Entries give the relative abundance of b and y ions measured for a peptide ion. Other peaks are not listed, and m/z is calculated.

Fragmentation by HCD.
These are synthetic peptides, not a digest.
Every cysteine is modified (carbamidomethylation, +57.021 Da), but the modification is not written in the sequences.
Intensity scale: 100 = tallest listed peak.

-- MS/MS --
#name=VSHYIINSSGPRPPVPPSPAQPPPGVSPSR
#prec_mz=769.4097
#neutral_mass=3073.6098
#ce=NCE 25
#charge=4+
m/z Int. label
324.17 3.0 b3
350.19 5.0 y7²⁺
398.72 16.0 y8²⁺
446.24 3.0 y4
447.25 100.0 y9²⁺
487.23 4.0 b4
511.27 2.0 y10²⁺
578.29 16.0 b11²⁺
595.32 7.0 y12²⁺
600.31 6.0 b5
602.33 2.0 y6
656.34 1.0 b12²⁺
685.37 3.0 b20³⁺
699.38 9.0 y7
713.40 4.0 b6
735.89 5.0 y15²⁺
760.40 6.0 b22³⁺
796.43 18.0 y8
802.93 46.0 b15²⁺
827.44 2.0 b7
851.46 3.0 b16²⁺
893.48 56.0 y9
899.98 1.0 b17²⁺
914.47 2.0 b8
943.50 27.0 b18²⁺
1001.51 1.0 b9
1021.54 3.0 y10
1027.54 10.0 b20²⁺
1058.53 2.0 b10
1091.57 32.0 b21²⁺
1092.58 27.0 y11
1189.63 1.0 y12
1311.68 1.0 b12
1470.77 1.0 y15
1604.85 5.0 b15

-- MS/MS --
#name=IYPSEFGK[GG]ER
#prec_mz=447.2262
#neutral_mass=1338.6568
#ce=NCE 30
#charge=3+
m/z Int. label
175.12 12.0 y1
273.65 3.0 y3²⁺
277.15 17.0 b2
302.16 2.0 y4²⁺
304.16 11.0 y2
375.70 6.0 y5²⁺
483.74 3.0 y7²⁺
532.26 87.0 y8²⁺
546.30 11.0 y3
603.32 59.0 y4
613.79 6.0 y9²⁺
750.39 61.0 y5
879.43 49.0 y6
966.46 100.0 y7
1063.52 2.0 y8

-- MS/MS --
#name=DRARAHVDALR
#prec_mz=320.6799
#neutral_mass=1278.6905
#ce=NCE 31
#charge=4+
m/z Int. label
175.12 43.9 y1
236.46 8.5 b6³⁺
250.14 24.4 b4²⁺
272.14 45.1 b2
285.66 14.6 b5²⁺
288.20 20.7 y2
307.83 9.8 b8³⁺
336.86 7.3 y9³⁺
343.17 3.7 b3
354.19 100.0 b6²⁺
355.70 1.2 y6²⁺
359.24 59.8 y3
391.22 2.4 y7²⁺
403.72 3.7 b7²⁺
461.24 13.4 b8²⁺
474.27 85.4 y4
570.31 9.8 b5
573.34 11.0 y5